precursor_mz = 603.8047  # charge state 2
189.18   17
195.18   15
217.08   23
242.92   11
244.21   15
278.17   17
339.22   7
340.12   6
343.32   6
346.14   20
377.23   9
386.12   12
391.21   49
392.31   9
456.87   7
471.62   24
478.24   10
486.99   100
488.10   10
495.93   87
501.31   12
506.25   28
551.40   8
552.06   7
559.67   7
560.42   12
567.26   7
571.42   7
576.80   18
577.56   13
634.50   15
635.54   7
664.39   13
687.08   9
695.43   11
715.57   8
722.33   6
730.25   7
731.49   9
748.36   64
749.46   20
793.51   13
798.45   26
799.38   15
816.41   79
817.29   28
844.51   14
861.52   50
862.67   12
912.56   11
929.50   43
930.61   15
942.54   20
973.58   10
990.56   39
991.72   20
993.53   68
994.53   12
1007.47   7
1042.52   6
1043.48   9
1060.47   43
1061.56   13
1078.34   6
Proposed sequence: SEELNKDIMK
Match confidence: 99%
PTMs: none
Formula: C50H87N13O19S
Calculated monoisotopic mass: 1205.5962 Da
Error: -1.1 ppm
Bond coverage: 9 of 9
Protein match: ATP-dependent RNA helicase DbpA (dbpA, P42305)
Position in protein: 396-405
Species: Bacillus subtilis
Annotated peaks: 189.18: a(2) | 217.08: b(2) | 278.17: y(2) | 346.14: b(3) | 391.21: y(3) | 392.31: y(3)+i | 495.93: y(8)^2 | 506.25: y(4) | 560.42: y(9)^2 | 634.50: y(5) | 635.54: y(5)+i | 748.36: y(6) | 749.46: y(6)+i | 798.45: b(7)-H2O | 816.41: b(7) | 817.29: b(7)+i | 844.51: y(7)-NH3 | 861.52: y(7) | 862.67: y(7)+i | 929.50: b(8) | 930.61: b(8)+i | 990.56: y(8) | 991.72: y(8)+i | 1042.52: b(9)-H2O | 1043.48: b(9)-NH3 | 1060.47: b(9) | 1061.56: b(9)+i

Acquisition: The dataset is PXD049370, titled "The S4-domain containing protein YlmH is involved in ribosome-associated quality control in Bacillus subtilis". The specimen is from Bacillus subtilis subsp. subtilis str. 168. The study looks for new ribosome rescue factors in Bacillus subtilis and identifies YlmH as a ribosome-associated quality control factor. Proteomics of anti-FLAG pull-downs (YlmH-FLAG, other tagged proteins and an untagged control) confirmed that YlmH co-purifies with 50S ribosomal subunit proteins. FLAG-tagged protein pulled down with anti-FLAG M2 beads from LB-grown cells, SDS-PAGE, in-gel trypsin digestion, C18 cleanup; Easy-nLC 1200, 50 cm C18 column, 60 min gradient, Q Exactive Plus, HCD, label-free. Conditions of this sample: strain: 168; material: cells; medium: LB; extract: anti-FLAG affinity pull-down, in-gel tryptic digest. Protease for the digest: trypsin. The measurements were made on Q Exactive Plus. Low-resolution MS/MS; allow 0.5 m/z on fragment masses.